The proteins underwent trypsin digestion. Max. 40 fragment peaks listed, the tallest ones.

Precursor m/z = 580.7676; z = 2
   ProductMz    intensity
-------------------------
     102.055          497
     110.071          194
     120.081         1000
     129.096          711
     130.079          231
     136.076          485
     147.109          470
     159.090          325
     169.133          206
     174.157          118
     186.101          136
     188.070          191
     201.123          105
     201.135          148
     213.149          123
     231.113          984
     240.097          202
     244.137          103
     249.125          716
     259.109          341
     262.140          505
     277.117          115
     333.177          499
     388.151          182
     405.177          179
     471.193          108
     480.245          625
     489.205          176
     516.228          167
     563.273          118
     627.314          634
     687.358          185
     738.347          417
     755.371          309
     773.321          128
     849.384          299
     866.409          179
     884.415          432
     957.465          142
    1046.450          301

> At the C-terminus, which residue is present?
K, lysine.

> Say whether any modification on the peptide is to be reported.
The answer is no.

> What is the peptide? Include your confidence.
{"EFEQFFADK": "99%"}

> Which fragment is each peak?
102.055 a1 | 120.081 imm(F) | 249.125 a2 | 259.109 b2-18 | 262.140 y2 | 277.117 b2 | 333.177 y3 | 388.151 b3-18 | 405.177 internal FEQ | 480.245 y4 | 627.314 y5 | 738.347 y6-17 | 755.371 y6 | 866.409 y7-18 | 884.415 y7

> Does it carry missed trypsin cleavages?
The peptide contains none.

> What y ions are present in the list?
y2, y3, y4, y5, y6 and y7.

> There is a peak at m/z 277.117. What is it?
That peak, m/z 277.117, is b2: the first 2 residues (EF), charge 1+.